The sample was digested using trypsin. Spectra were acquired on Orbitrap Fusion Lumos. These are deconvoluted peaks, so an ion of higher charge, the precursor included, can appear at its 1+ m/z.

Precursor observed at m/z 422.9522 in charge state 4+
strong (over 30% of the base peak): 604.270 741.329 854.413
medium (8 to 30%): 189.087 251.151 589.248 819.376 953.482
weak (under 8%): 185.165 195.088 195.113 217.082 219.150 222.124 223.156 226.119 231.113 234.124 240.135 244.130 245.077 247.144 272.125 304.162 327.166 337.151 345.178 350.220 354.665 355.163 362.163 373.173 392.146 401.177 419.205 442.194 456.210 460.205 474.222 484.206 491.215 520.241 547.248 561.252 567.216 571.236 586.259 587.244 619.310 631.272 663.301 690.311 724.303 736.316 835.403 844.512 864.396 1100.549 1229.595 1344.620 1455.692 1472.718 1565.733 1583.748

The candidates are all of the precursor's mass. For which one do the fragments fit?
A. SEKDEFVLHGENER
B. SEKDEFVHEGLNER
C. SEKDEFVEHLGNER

A fits best. Matched b and y ion counts: 15 for A, 12 for B and 12 for C.

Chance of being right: 0.99
Identified fragments:
189.087  a2+
195.088  int. HG
217.082  b2+
219.150  int. FV-CO
223.156  int. LH-CO
244.130  int. KD
245.077  int. DE
247.144  int. FV
251.151  int. LH
304.162  y2+
327.166  b3-H2O+
345.178  b3+
350.220  int. VLH
355.163  int. EKD-H2O
362.163  y6-H2O++
373.173  int. EKD
392.146  int. DEF
401.177  y3-NH3+
442.194  b4-H2O+
460.205  b4+
491.215  int. DEFV
520.241  int. KDEF
547.248  y4+
561.252  a5+
571.236  b5-H2O+
586.259  y5-H2O+
587.244  y5-NH3+
589.248  b5+
604.270  y5+
724.303  y6-NH3+
736.316  b6+
741.329  y6+
854.413  y7+
953.482  y8+
1100.549  y9+
1229.595  y10+
1344.620  y11+
1455.692  y12-NH3+
1472.718  y12+
1583.748  y13-H2O+